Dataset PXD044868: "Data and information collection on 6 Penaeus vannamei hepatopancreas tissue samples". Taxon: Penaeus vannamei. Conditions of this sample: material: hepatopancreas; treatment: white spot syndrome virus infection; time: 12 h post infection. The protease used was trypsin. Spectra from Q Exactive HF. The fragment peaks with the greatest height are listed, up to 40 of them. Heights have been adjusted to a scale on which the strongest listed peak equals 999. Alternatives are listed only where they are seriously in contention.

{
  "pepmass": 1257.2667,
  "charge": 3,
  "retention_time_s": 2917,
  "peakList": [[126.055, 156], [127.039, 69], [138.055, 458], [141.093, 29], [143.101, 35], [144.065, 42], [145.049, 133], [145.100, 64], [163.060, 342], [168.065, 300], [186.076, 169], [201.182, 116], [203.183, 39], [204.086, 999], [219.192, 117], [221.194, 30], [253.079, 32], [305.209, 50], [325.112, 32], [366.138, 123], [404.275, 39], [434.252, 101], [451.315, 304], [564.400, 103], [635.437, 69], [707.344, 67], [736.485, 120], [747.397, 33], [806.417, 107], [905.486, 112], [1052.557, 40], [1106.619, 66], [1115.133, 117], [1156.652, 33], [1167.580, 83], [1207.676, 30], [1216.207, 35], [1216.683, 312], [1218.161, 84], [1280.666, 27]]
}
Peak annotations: no assignments
Rank 1: no confident match
Neutral mass: 3768.778 Da